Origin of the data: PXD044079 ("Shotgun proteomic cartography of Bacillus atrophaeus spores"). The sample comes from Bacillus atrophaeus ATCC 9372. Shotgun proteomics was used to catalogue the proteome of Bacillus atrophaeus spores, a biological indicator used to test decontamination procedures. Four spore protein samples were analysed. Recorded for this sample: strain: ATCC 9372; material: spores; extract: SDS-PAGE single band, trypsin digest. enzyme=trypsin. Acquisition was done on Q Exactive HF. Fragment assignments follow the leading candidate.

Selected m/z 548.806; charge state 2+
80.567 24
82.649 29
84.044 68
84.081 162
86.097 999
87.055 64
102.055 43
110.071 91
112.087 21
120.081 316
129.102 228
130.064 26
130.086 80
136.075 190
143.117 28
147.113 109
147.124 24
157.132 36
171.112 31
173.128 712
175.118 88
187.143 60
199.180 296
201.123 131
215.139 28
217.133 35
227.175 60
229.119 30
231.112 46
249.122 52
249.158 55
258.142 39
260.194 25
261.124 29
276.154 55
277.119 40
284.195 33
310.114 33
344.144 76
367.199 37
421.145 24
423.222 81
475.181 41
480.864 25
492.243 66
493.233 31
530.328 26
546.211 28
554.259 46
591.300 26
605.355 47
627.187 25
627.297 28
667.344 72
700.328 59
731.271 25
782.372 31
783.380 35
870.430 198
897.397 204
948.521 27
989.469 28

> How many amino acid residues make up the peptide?
A total of 10 residues.

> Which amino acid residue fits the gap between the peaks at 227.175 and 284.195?
Gap: 57.020 | Match: glycine (G) | Residue mass: 57.021

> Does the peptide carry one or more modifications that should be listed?
The answer is no.

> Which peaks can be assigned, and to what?
147.113 (y1 +K), 367.199 (y3 +GY), 700.328 (y6 +GFE), 870.430 (y8 +GL), 227.175 (b2 +II), 284.195 (b3 +G), 129.102 (y1-H2O), 130.086 (y1-NH3), 199.180 (a2), 143.117 (int. IG-CO), 171.112 (int. IG), 249.122 (int. FE-CO), 277.119 (int. FE), 84.044 (imm(E-H2O)), 84.081 (imm(K-NH3)), 86.097 (imm(L/I)), 102.055 (imm(E)), 120.081 (imm(F)), 136.075 (imm(Y))

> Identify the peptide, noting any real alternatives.
IIGLGFEGYK
Match probability: 98%
Alternative assignments: n/a
Likely co-fragmented peptide: SIDDLMFEK (2+, m/z 549.26): 201.123 (b2), 276.154 (y2), 423.222 (y3), 554.259 (y4), 667.344 (y5), 782.372 (y6), 897.397 (y7)